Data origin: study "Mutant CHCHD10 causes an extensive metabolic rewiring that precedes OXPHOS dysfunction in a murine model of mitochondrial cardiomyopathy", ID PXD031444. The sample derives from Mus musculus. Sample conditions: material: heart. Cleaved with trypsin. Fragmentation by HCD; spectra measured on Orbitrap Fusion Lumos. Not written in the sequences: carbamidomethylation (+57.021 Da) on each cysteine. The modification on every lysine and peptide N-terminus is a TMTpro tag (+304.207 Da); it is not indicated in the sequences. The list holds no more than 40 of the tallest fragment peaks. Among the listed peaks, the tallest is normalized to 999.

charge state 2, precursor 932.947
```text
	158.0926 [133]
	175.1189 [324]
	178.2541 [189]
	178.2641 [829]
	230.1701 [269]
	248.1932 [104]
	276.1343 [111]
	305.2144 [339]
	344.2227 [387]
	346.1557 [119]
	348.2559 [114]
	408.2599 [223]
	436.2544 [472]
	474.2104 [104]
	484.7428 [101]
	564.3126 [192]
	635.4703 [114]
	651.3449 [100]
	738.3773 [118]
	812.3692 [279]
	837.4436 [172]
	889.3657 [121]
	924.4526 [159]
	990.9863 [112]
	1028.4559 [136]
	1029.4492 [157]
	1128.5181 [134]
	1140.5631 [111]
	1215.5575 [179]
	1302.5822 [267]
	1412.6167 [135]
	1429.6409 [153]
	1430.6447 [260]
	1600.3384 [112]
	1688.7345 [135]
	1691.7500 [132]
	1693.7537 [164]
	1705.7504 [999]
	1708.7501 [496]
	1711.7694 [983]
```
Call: MQSSVSESSFQMGR, very high, 99%
Mods: only the fixed ones; Molecular formula: C70[13C]7H126N20[15N]2O27S2; Intensity explained: 35%; Protein's organism: Mus musculus; Neutral mass: 1863.879 Da; Order not shown by the fragments: S6-E7, S9-G13
Ions assigned: y1-NH3 = 158.09, y1 = 175.12, intact tag = 305.21, y3-NH3 = 346.16, a1 = 408.26, b1 = 436.25, y4-NH3 = 474.21, b2 = 564.31, b3 = 651.34, b4 = 738.38, y7 = 812.37, b5 = 837.44, y9 = 1028.46, b8 = 1140.56, y13-NH3 = 1412.62, y13 = 1429.64, y13 iso1 = 1430.64